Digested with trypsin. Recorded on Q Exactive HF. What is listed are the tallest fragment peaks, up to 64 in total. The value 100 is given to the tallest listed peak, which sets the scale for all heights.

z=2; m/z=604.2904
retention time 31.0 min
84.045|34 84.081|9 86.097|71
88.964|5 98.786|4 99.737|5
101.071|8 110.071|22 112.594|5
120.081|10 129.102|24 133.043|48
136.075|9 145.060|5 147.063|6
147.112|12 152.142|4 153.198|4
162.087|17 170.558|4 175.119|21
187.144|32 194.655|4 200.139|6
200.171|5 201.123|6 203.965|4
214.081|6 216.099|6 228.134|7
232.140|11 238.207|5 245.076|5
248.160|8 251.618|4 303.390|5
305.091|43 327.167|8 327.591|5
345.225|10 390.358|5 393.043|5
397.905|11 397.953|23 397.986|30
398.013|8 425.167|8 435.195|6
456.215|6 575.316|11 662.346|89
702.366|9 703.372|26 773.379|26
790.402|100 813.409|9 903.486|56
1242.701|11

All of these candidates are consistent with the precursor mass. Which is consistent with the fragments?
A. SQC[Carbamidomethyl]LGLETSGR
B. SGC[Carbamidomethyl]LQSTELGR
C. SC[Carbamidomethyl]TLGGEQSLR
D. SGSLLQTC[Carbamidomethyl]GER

B. Series b and y, matched ions: 4 for A, 9 for B, 1 for C and 2 for D.

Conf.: 99%
Peak identities: 175.119 is y(1)+ | 232.140 is y(2)+ | 345.225 is y(3)+ | 575.316 is y(5)+ | 662.346 is y(6)+ | 790.402 is y(7)+ | 903.486 is y(8)+ | 145.060 is b(2)+ | 305.091 is b(3)+ | 773.379 is y(7)-NH3+ | 216.099 is internal-QS | 84.045 is Imm-E-H2O | 86.097 is Imm-L/I | 101.071 is Imm-Q | 133.043 is Imm-C(cam)